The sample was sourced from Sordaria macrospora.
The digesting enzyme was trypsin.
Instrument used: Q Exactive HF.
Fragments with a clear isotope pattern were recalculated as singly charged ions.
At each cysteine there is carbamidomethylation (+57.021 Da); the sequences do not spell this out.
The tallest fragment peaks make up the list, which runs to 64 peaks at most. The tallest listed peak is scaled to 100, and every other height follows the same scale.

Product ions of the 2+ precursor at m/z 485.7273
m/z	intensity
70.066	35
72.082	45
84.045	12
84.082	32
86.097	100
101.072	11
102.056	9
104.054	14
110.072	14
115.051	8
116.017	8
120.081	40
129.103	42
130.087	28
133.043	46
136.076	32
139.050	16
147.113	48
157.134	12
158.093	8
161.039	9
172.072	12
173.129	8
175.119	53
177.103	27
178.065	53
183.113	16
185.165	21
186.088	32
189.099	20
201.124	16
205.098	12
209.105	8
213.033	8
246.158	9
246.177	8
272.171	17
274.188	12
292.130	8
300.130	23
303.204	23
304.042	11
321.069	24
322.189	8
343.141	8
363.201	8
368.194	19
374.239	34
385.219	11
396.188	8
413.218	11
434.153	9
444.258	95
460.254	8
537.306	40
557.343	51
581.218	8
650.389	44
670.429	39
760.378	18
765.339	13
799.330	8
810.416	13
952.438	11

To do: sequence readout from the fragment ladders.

The 2+ precursor ion, m/z 485.7273, has neutral mass 969.440 Da.

The y series goes from the C-terminus, and its starting value is water plus a proton (19.018):
y1 147.113: +128.095 = K
y? 303.204: +156.091 = a gap that fits R, or G + V (order open)
y? 374.239: +71.035 = A
y? 537.306: +163.067 = Y
y? 650.389: +113.083 = L/I
y? 810.416: +160.027 = C(+57.02)
Interval from the last y ion to the full peptide (MH+): 160.03 = C(+57.02)

b series from the N-terminal end, starting value H+ (1.007):
b2 321.069: +320.062 = a gap consistent with C(+57.02) + C(+57.02)
b3 434.153: +113.084 = L/I

Combined: CCLYA[156.091 Da]K. These steps give only the mass of each gap. I and L are not distinguished.

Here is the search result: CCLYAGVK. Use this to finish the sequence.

Gap 156.091 -> GV (156.090)
Calculated mass 969.441 Da; observed 969.440 Da.

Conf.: almost certain, 99%
Ion assignments:
86.10,imm L/I
147.11,y1
133.04,a1
72.08,imm V
650.39,y6
129.10,y1-H2O
537.31,y5
374.24,y4
84.08,imm K-NH3
136.08,imm Y
130.09,y1-NH3
321.07,b2
303.20,y3
810.42,y7
434.15,b3
292.13,internal-YAG